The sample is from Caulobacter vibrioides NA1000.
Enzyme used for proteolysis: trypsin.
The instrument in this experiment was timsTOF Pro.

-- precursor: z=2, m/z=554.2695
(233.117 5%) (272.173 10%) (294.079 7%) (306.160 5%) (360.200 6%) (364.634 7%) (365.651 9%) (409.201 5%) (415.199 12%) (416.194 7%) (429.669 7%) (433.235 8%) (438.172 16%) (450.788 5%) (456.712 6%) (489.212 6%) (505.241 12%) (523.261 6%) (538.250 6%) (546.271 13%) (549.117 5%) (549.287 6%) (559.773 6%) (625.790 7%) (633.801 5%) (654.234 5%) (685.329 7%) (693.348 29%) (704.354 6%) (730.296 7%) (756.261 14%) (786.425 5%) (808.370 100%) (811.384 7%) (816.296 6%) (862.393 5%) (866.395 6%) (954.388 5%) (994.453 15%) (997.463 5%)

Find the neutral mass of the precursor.
1106.524 Da. Working: subtract the proton mass 1.00728 from the m/z, then multiply by 2.

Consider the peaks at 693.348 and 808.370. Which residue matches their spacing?
For a gap of 115.022, the match is aspartate (D), with residue mass 115.027.

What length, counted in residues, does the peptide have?
Residues: 9.

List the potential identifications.
LWDFWGAGR, high, 99%

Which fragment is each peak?
272.173: a2
360.200: y4
415.199: b3
489.212: y8-NH3++
546.271: y5
693.348: y6
808.370: y7
994.453: y8

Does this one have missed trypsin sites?
None present.

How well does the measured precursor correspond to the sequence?
-4.8 ppm, based on a calculated m/z of 554.2722.

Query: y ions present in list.
y4, y5, y6, y7 and y8.

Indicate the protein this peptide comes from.
TonB-dependent outer membrane receptor ChvT (chvT, A0A0H3CCA6), residues 641 to 649.